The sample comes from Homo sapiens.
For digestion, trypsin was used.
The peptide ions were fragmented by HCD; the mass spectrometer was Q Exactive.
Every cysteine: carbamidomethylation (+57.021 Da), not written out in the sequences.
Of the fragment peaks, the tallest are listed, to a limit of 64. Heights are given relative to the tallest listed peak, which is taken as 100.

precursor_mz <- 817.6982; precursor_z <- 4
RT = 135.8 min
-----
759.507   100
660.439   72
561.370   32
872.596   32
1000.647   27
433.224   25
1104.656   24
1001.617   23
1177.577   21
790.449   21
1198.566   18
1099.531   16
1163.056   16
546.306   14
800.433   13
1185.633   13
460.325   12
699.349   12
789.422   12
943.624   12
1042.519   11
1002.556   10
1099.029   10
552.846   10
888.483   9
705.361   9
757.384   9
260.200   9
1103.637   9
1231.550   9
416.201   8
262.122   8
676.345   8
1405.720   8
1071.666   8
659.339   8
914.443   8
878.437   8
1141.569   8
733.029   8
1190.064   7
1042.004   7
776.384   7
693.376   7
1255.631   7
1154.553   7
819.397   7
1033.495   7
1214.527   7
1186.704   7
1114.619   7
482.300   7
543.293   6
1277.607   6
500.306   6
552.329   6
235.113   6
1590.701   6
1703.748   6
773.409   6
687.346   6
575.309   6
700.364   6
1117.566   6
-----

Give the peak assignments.
260.200	y2+ +IK
460.325	y4+ +SL
561.370	y5+ +T
660.439	y6+ +V
759.507	y7+ +V
872.596	y8+ +I
943.624	y9+ +A
1000.647	y10+ +G
1071.666	y11+ +A
262.122	b2+ +FN
433.224	b3+ +K[Carbamyl]
546.306	b4+ +L
693.376	b5+ +F
878.437	b14++
1042.004	b17++ +PMV
1099.029	b18++ +N
733.029	b18+++
1163.056	b20++ +AG
1198.566	b21++ +A
416.201	b3-NH3+
676.345	b5-NH3+
789.422	b6-NH3+
1033.495	b17-NH3++
1154.553	b20-NH3++
1190.064	b21-NH3++
1099.531	b18++ iso1

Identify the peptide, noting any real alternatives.
  FNK[Carbamyl]LFLNEDDKPHNPMVNAGAIVVTSLIK, good

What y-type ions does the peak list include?
y2, y4, y5, y6, y7, y8, y9, y10 and y11.

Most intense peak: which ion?
Peak at m/z 759.507, assigned y7+: the last 7 residues (VVTSLIK), charge 1+.

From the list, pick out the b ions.
b2, b3, b4, b5, b14, b17, b18, b20 and b21.

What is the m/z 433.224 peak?
That peak, m/z 433.224, is b3+: the first 3 residues (FNK), charge 1+.